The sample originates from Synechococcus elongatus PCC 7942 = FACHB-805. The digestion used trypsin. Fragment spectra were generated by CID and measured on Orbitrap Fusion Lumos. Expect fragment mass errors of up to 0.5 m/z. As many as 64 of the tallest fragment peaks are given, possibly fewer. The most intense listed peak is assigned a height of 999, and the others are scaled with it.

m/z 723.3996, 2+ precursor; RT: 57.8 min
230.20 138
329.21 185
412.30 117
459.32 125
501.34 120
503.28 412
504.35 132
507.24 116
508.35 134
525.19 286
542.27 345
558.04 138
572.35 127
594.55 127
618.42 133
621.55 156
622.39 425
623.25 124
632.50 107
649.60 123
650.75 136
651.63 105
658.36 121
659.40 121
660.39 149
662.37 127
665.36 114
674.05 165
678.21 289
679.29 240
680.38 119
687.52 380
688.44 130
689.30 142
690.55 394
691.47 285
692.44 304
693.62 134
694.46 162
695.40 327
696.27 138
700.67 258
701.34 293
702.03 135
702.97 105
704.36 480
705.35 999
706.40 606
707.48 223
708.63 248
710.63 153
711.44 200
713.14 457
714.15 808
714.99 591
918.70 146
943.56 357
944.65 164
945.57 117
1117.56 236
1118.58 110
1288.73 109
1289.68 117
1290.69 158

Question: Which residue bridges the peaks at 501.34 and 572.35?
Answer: With a residue mass of 71.04, alanine (A) matches the gap of 71.01.

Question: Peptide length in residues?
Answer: 11 residues.

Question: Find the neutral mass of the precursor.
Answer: 1444.785 Da, where the mass equals 2 times (m/z − 1.00728).

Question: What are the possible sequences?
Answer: (tmt)-VTAAQQDLQSR
Confidence in the match: 99%

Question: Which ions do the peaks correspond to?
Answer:
503.28  y4
618.42  y5
1117.56  y10
329.21  b1
501.34  b3
572.35  b4
943.56  b7
412.30  b2-H2O
714.15  precursor-H2O++
504.35  y4 13C
944.65  b7 13C
1118.58  y10 13C